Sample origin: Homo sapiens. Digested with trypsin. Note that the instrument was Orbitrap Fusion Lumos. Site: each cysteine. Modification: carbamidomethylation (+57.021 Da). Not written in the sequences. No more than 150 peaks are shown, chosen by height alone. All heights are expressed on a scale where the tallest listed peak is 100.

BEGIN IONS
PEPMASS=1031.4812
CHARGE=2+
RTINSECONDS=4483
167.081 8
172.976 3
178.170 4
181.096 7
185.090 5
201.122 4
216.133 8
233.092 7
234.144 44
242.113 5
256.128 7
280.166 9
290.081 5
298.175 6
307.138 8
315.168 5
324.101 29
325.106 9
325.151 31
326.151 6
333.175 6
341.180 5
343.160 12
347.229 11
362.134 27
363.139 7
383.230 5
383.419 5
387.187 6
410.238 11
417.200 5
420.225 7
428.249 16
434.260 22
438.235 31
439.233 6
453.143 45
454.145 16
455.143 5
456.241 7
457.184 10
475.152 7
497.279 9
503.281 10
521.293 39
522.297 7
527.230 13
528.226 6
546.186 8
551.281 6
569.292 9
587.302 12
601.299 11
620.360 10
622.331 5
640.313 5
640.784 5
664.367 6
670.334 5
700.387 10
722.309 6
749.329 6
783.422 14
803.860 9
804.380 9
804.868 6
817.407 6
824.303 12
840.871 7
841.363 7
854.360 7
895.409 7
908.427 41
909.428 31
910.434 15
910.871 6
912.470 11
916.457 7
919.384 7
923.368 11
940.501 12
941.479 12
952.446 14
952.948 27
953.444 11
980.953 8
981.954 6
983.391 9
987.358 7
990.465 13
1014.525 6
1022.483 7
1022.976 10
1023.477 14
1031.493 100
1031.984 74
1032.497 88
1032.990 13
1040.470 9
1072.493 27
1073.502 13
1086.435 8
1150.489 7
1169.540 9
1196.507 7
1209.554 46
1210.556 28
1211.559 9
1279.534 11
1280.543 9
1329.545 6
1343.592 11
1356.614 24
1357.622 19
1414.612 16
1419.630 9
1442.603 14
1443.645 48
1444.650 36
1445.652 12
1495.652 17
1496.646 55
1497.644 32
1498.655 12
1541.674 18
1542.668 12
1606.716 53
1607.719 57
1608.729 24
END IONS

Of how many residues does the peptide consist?
The peptide is 18 residues long.

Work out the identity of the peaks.
int(PS-H2O) = 167.081, int(PS) = 185.090, int(SI) = 201.122, y2-H2O = 216.133, y2 = 234.144, int(GPS) = 242.113, b3 = 256.128, int(PSI-H2O) = 280.166, int(CE) = 290.081, int(PSI) = 298.175, a4 = 315.168, b4-H2O = 325.151, b4-H2O isotope = 326.151, b4 = 343.160, y3 = 347.229, a5 = 428.249, y4 = 434.260, b5-H2O = 438.235, int(CEY) = 453.143, int(CEY) isotope = 454.145, b5 = 456.241, y5-H2O = 503.281, y5 = 521.293, y5 isotope = 522.297, b6-H2O = 601.299, y6 = 620.360, y7 = 783.422, y13^2 = 803.860, y15-NH3^2 = 895.409, y8 = 912.470, y16^2 = 952.446, y16^2 isotope = 952.948, y16^2 2nd isotope = 953.444, y17^2 = 980.953, b9 = 990.465, p-H2O^2 = 1022.483, p-NH3^2 = 1022.976, p-NH3^2 isotope = 1023.477, y9 = 1072.493, y9 isotope = 1073.502, b10 = 1150.489, y10 = 1209.554, y10 isotope = 1210.556, y10 2nd isotope = 1211.559, b11 = 1279.534, b11 isotope = 1280.543, y11 = 1356.614, y11 isotope = 1357.622, a12 = 1414.612, b12 = 1442.603, y12 = 1443.645, y12 isotope = 1444.650, y12 2nd isotope = 1445.652, b13 = 1541.674, b13 isotope = 1542.668, y13 = 1606.716, y13 isotope = 1607.719, y13 2nd isotope = 1608.729

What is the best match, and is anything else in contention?
TGPSIYSFHCEYVSSLSK
Assignment confidence: 99%
Competing matches: none

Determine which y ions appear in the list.
y2, y3, y4, y5, y6, y7, y8, y9, y10, y11, y12, y13, y16 and y17.